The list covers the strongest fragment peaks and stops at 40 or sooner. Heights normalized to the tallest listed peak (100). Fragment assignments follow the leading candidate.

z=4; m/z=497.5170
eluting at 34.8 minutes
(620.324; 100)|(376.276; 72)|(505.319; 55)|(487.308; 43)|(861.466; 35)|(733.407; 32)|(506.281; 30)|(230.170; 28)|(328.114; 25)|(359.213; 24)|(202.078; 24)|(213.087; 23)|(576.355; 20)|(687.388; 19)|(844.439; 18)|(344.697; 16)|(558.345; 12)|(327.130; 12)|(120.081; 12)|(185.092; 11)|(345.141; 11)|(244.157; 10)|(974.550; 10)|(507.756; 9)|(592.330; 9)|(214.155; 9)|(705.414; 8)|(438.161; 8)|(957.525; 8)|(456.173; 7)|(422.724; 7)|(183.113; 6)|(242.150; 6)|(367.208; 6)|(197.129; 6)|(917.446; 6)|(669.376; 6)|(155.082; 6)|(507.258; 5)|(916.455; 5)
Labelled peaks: no assignments
Peptide call: unassigned
Neutral mass: 1986.039 Da

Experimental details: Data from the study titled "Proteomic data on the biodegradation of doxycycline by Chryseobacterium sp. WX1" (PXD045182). Sample: Chryseobacterium sp. P567. Experimental condition: strain: WX1; material: cells; time: 24 h; medium: doxycycline degradation medium. Proteins were cut into peptides with trypsin. Peptides were fragmented with HCD and the spectra were recorded on Orbitrap Exploris 480.